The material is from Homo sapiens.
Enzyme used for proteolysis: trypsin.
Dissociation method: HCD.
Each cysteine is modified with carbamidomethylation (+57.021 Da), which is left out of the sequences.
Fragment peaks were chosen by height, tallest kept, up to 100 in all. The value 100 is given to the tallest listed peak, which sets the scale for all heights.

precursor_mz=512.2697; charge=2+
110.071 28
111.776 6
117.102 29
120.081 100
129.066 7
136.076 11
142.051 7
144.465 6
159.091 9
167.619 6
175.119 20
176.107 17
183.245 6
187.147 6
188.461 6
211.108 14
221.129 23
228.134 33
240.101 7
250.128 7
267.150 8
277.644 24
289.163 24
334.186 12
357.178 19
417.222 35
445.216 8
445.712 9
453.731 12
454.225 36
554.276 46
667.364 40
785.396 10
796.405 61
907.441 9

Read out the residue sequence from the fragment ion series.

The neutral mass calculated from the precursor m/z 512.2697 and charge 2+ is 1022.525 Da.

The y series goes from the C-terminus, and its starting value is water plus a proton (19.018):
y1 175.119: +156.101 = R
y ion 289.163: +114.044 = perhaps N, or G + G
y ion 417.222: +128.059 = Q
y ion 554.276: +137.054 = H
y ion 667.364: +113.088 = L/I
y ion 796.405: +129.041 = E
MH+ exceeds the last y ion by 227.13, corresponding to possibly A + R, or L/I + N, or Q + V

b series, read from the N-terminus, starting from a proton (1.007):
b2 228.134: +227.127 = possibly A + R, or L/I + N, or Q + V
b3 357.178: +129.044 = E

What the steps support is {227.127}ELHQ{114.044}R; they leave the rest open. I and L are not distinguished.

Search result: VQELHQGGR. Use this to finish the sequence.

- VQ: calculated 227.127, observed 227.127
- GG: calculated 114.043, observed 114.044
The peptide's calculated mass is 1022.526 Da.

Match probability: 99%
Marked peaks:
imm(H): 110.071
y_1: 175.119
b_2-NH3: 211.108
b_2: 228.134
y_5++: 277.644
y_3: 289.163
y_6++: 334.186
b_3: 357.178
y_4: 417.222
y_8-H2O++: 453.731
y_8-NH3++: 454.225
y_5: 554.276
y_6: 667.364
y_7: 796.405
y_8-NH3: 907.441